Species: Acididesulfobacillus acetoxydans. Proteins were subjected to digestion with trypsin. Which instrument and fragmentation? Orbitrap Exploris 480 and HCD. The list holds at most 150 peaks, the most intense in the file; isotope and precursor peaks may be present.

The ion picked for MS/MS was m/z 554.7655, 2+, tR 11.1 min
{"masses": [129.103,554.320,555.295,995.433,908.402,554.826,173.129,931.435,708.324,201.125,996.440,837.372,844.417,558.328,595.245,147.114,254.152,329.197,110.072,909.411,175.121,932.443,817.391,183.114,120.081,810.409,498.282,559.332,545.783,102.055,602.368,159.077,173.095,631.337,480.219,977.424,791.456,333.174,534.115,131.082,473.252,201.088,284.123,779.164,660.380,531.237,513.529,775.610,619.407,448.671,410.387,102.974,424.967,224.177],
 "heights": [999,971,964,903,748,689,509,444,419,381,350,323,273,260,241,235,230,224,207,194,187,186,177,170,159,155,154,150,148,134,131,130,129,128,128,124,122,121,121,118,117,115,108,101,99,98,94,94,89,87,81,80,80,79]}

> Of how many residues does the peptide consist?
Number of residues: 10.

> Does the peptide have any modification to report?
Yes. On the peptide: oxidation on M7.

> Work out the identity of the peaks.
[(129.10, "y1-H2O"), (995.43, "y9"), (908.40, "y8"), (173.13, "a2"), (708.32, "y6"), (201.13, "b2"), (996.44, "y9 13C"), (837.37, "y7"), (595.25, "y5"), (147.11, "y1"), (254.15, "b3-H2O"), (909.41, "y8 13C"), (183.11, "b2-H2O"), (102.06, "immonium E"), (159.08, "internal-SA"), (173.10, "internal-AE-CO"), (480.22, "y4"), (977.42, "y9-H2O"), (333.17, "y3"), (131.08, "internal-SA-CO"), (201.09, "internal-AE")]

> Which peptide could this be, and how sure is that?
ISAELDM[+15.9949]EGK (99%)